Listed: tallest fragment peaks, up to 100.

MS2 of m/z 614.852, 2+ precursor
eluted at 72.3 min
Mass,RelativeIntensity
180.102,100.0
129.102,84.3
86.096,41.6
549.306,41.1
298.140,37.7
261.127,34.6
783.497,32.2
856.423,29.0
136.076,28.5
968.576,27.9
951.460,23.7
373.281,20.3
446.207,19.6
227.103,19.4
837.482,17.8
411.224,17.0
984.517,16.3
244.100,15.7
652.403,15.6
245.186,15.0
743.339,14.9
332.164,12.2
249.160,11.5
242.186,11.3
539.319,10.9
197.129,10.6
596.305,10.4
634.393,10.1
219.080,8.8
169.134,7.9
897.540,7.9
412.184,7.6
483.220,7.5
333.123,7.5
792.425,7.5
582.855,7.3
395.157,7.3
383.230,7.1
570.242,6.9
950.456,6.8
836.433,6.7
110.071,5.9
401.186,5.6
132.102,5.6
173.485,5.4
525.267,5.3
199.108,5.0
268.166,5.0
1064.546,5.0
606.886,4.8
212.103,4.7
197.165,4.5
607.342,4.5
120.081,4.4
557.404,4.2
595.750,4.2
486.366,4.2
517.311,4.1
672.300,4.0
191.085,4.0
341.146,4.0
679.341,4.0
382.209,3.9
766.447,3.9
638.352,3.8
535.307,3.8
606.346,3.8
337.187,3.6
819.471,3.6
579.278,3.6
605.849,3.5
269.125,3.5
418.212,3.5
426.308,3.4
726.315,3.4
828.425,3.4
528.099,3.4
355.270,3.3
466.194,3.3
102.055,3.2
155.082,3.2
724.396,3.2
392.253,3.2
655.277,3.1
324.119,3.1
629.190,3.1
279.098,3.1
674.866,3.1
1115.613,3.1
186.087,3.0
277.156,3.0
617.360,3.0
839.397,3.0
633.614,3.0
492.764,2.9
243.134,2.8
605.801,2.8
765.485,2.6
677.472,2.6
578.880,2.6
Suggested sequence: LM[+15.9949]ANPEALKIL, confident, 99%
Modifications: oxidation on M2; Chemical formula: C55H97N13O16S; Explained intensity: 49%; Source protein: Guanylate-binding protein 1 (GBP1, P32455); Position in protein: 21-31; Observed mass: 1227.689 Da; Order taken from the database: P5-E6
Marked peaks:
mz,ion
86.096,Imm-L/I
102.055,Imm-E
132.102,y1
197.129,b2-64
245.186,y2
261.127,b2
268.166,b3-64
298.140,int(PEA)
332.164,b3
333.123,int(M[+15.9949]AN)
341.146,int(NPE)
355.270,y3-18
373.281,y3
382.209,b4-64
392.253,y7^2
411.224,int(PEAL)
412.184,int(ANPE)
418.212,a4
426.308,int(ALKI)
446.207,b4
486.366,y4
492.764,b9^2
539.319,int(PEALK)
549.306,b10^2
557.404,y5
582.855,precursor-64^2
605.849,precursor-18^2
606.346,precursor-18^2 13C
652.403,int(PEALKI)
655.277,b6-17
672.300,b6
679.341,b7-64
726.315,b7-17
743.339,b7
765.485,y7-18
783.497,y7
792.425,b8-64
828.425,a8
839.397,b8-17
856.423,b8
897.540,y8
968.576,y9
984.517,b9
1115.613,y10

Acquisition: The material is from Homo sapiens. Sample details: run type: fraction series; strain: SK-N-MC expressing HLA-A*02:01; material: cells; health: Ewing sarcoma; treatment: interferon gamma; dose: 100 IU/mL; time: 24 h; extract: HLA class I peptides (bb7.2 immunoprecipitation); fraction: 8. Protease treatment was omitted before the peptides were measured. The spectra come from Orbitrap Fusion, and fragmentation was by HCD.